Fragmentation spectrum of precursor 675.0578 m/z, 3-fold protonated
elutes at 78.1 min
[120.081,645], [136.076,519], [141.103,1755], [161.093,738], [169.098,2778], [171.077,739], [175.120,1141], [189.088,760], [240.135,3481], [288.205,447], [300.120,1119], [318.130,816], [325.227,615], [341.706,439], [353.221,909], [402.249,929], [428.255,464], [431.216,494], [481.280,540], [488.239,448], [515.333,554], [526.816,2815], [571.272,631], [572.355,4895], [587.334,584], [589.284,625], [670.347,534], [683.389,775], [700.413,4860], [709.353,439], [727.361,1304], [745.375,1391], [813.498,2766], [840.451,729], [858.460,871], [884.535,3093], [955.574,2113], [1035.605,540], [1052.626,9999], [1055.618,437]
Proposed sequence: TSELSAVGLLPAALQGINIR
Probability: 99%
Modified residues: none
Chemical formula: C89H155N25O28
Explained intensity: 92%
Bond coverage: 16 of 19
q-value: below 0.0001
Observed mass: 2022.152 Da
Order not shown by the fragments: T1-S2, S5-A6, V7-G8
Explained peaks: 141.103 PA-CO internal, 161.093 a2, 169.098 PA internal, 171.077 b2-H2O, 175.120 y1, 189.088 b2, 240.135 PAA internal, 288.205 y2, 300.120 b3-H2O, 318.130 b3, 353.221 LPAA internal, 402.249 y3, 431.216 b4, 481.280 PAALQ internal, 515.333 y4, 526.816 y10²⁺, 571.272 b6-H2O, 572.355 y5, 589.284 b6, 670.347 b7-H2O, 683.389 y6-NH3, 700.413 y6, 727.361 b8-H2O, 745.375 b8, 813.498 y7, 840.451 b9-H2O, 858.460 b9, 884.535 y8, 955.574 y9, 1035.605 y10-NH3, 1052.626 y10

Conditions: The proteins underwent trypsin digestion. The experiment used HCD for fragmentation.